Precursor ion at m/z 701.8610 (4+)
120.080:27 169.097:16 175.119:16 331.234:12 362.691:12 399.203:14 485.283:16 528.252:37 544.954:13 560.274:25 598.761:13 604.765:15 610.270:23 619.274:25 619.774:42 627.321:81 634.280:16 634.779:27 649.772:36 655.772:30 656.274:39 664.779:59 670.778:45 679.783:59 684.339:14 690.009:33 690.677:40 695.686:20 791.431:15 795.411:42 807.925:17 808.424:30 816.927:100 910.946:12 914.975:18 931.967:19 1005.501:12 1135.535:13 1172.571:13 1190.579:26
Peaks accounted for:
331.234: y3
791.431: y7
816.927: y15²⁺
544.954: y15³⁺
931.967: y17²⁺
1005.501: y18²⁺
528.252: b4
627.321: b5
362.691: b6²⁺
795.411: b7
1172.571: b10
807.925: y15-H2O²⁺
120.080: F immonium
808.424: y15-H2O²⁺ isotope
Match: NRQEVPAFTEPDTTAEVKTPFDLAK [high]
Modifications: none
Chemical formula: C124H194N32O42
Calculated mass: 2803.4028 Da
Precursor error: +4.3 ppm
Share of listed intensity explained: 38%
Bond coverage: 8 of 24
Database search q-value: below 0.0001
From protein: Activating signal cointegrator 1 (TRIP4, Q15650)
Taxon: Homo sapiens
Order not fixed by the main ion series: N1-E4, T9-E10, P11-K18, T19-D22, L23-K25

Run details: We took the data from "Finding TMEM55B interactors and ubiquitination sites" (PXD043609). Species of origin: Homo sapiens. The study asks how the lysosomal protein TMEM55B coordinates cellular responses to oxidative stress. GFP-tagged TMEM55B (wild type or the PPXY-motif mutant P66A) was immunoprecipitated from U2OS cells treated with or without sodium arsenite, and the interactors and ubiquitination sites of TMEM55B were identified by mass spectrometry. Sample details: strain: U2OS; material: cells; genotype: overexpression of TMEM55B-GFP; extract: GFP immunoprecipitation, gel bands. The proteins had been digested by trypsin. Fragmentation was carried out by HCD, with Orbitrap Fusion Lumos as the instrument.